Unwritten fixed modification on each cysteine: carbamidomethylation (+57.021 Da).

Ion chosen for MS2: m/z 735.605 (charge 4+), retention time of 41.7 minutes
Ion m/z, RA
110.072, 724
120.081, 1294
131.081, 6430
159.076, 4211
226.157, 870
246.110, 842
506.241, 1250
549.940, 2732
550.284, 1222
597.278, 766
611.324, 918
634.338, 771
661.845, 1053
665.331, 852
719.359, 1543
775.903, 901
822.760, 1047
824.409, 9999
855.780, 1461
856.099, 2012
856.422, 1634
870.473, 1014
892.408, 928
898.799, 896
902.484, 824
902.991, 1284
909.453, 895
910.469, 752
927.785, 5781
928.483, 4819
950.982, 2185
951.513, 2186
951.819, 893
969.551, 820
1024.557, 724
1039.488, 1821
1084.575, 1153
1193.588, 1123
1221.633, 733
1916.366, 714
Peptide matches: {"SASEVDRM[+15.9949]FPGVPLDTHDVFQYREK": "about even, 60%"}
Observed mass: 2938.391 Da
Annotated peaks: Imm-H (110.072); Imm-F (120.081); a2 (131.081); b2 (159.076); b3 (246.110); y13+++ (549.940); y13++ (824.409); y23+++ (927.785); y16++ (950.982); y7-H2O (951.513)

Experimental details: Source species: Homo sapiens. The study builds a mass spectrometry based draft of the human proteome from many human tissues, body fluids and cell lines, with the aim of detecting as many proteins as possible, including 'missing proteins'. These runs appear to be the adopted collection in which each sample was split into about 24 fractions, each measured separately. Proteolysis was carried out with trypsin. Fragmentation technique: HCD.